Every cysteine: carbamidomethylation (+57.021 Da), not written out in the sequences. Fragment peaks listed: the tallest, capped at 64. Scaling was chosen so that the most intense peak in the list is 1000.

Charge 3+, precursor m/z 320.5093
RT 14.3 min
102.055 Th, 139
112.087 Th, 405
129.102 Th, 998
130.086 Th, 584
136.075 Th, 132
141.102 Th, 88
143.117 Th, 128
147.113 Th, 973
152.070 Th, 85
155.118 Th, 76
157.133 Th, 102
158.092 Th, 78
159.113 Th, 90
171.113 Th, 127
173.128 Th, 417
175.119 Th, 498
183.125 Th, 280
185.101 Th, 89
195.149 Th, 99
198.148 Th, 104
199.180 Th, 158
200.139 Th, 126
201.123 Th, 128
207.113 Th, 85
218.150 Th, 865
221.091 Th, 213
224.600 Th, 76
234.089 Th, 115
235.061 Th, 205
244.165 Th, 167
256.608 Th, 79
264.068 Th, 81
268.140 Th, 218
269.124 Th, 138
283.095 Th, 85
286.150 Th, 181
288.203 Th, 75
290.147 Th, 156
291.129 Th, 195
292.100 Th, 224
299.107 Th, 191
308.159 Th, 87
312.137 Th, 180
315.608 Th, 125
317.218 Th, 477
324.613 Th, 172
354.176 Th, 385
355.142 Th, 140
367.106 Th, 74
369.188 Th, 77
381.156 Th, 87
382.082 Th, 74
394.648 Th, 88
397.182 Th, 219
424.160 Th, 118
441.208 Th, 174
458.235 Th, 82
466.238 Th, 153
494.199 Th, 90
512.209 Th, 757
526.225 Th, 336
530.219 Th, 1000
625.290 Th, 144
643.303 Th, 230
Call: EREDLVAK
Confidence: 99%
Mods: none
Elemental formula: C40H70N12O15
Monoisotopic mass: 958.5084 Da
Source protein: tripeptidyl-peptidase II (AXG93_2415s1050, A0A176VXA7)
Protein positions: 187-194
Protein's organism: Marchantia polymorpha
Order not shown by the fragments: E1-R2, E3-D4
What each peak is: b(4) = 530.219, y(1)-H2O = 129.102, y(1) = 147.113, y(2) = 218.150, b(4)-H2O = 512.209, y(1)-NH3 = 130.086, y(3) = 317.218, imm. R-NH3 = 112.087, b(5) = 643.303, b(3)-H2O = 397.182, b(2)-H2O = 268.140, b(2) = 286.150, b(5)-H2O = 625.290, a(1) = 102.055, b(2)-NH3 = 269.124, internal VA-CO = 143.117, y(2)-NH3 = 201.123, internal VA = 171.113, y(2)-H2O = 200.139, y(3)^2 = 159.113, b(4)-H2O^2 = 256.608

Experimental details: The biological material was derived from Marchantia polymorpha. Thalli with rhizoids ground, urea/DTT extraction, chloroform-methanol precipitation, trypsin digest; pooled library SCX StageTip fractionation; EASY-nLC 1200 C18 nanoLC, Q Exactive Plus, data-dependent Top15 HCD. The protease used was trypsin. Instrument = Q Exactive Plus; fragmentation = HCD.